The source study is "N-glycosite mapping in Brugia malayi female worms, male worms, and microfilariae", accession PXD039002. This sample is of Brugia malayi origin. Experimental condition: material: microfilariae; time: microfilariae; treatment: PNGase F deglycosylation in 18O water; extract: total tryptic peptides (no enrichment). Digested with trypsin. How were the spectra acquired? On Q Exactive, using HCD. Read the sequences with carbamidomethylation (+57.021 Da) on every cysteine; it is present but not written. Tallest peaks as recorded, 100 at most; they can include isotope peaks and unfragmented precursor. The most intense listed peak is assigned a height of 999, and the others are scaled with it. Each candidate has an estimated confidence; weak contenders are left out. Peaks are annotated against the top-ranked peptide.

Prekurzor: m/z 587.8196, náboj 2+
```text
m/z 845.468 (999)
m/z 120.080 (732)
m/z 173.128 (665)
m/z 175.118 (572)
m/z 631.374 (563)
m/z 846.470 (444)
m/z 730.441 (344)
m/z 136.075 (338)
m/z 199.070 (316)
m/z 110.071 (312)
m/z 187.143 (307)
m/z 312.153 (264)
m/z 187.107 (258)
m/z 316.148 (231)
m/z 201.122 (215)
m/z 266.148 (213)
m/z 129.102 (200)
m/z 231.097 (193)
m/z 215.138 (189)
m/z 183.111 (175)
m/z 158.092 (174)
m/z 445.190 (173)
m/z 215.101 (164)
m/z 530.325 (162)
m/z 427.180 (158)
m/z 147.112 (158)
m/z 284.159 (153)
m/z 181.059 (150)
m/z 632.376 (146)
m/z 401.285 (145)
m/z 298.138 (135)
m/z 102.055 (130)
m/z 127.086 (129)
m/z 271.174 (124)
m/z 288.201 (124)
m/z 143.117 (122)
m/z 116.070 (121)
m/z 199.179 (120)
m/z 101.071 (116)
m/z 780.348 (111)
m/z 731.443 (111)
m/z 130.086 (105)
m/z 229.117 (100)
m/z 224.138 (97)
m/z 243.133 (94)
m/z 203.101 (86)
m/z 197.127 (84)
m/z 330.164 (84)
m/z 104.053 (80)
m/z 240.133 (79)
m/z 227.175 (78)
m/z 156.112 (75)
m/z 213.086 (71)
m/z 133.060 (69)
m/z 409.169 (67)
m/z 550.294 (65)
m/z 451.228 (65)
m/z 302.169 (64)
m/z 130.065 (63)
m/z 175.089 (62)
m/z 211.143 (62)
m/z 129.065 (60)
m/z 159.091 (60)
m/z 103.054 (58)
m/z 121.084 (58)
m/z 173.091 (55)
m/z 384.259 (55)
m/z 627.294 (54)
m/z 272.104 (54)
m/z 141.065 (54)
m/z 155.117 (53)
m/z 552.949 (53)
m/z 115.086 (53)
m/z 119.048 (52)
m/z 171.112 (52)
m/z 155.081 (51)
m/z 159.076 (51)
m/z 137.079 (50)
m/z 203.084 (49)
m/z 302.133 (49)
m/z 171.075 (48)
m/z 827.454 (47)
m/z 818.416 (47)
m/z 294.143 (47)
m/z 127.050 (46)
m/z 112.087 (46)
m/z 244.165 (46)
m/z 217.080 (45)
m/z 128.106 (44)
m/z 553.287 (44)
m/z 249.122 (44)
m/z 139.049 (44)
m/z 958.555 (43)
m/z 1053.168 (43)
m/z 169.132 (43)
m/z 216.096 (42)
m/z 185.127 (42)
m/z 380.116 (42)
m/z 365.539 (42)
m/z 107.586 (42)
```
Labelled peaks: 175.118 is y(1) +R, 288.201 is y(2) +L, 401.285 is y(3) +I, 530.325 is y(4) +E, 631.374 is y(5) +T, 730.441 is y(6) +V, 845.468 is y(7) +D, 958.555 is y(8) +I, 217.080 is b(2) +(+42.01)-SS, 330.164 is b(3) +I, 445.190 is b(4) +D, 158.092 is y(1)-NH3, 271.174 is y(2)-NH3, 384.259 is y(3)-NH3, 827.454 is y(7)-H2O, 199.070 is b(2)-H2O, 312.153 is b(3)-H2O, 427.180 is b(4)-H2O, 627.294 is b(6)-H2O, 102.055 is a(1), 302.169 is a(3), 298.138 is internal-SID-H2O, 316.148 is internal-SID, 112.087 is R-NH3 immonium, 632.376 is y(5) 13C, 731.443 is y(6) 13C, 846.470 is y(7) 13C
Best candidate: (+42.01)-SSIDVTEILR
Probability correct: 0.99
Mods: acetylation on the N-terminus
Calculated monoisotopic mass: 1173.6241 Da
Mass error: +0.5 ppm
Bond coverage: 8 of 9